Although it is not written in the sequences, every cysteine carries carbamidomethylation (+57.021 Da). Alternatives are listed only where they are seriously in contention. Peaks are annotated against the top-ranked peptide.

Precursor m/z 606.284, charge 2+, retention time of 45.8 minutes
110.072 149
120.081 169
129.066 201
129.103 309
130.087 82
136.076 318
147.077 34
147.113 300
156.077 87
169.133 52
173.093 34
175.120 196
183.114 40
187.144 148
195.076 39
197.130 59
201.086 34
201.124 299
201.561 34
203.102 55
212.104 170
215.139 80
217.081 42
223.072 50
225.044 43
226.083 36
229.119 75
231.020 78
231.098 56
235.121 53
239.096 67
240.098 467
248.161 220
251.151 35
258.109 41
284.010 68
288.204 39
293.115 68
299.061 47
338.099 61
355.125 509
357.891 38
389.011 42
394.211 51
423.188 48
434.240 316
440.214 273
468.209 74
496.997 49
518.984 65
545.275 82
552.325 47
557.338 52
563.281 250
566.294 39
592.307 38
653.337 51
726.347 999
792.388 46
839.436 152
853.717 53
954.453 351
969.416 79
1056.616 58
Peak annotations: y1 at 147.113; y2 at 248.161; y3 at 434.240; y4 at 563.281; y5 at 726.347; y6 at 839.436; y7 at 954.453; b2 at 258.109; y1-18 at 129.103; y1-17 at 130.087; y4-18 at 545.275; b2-18 at 240.098; b3-18 at 355.125; b4-18 at 468.209; int. DI-28 at 201.124; int. DI at 229.119; int. YE at 293.115; Y immonium at 136.076
Peptide: EQDIYEWTK
Confidence: almost certain, 99%
Formula: C55H78N12O19; Calculated mass: 1210.5506 Da; Bond coverage: 7 of 8; Organism: Homo sapiens

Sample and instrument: Sample origin: Homo sapiens. Note that fragmentation was by HCD.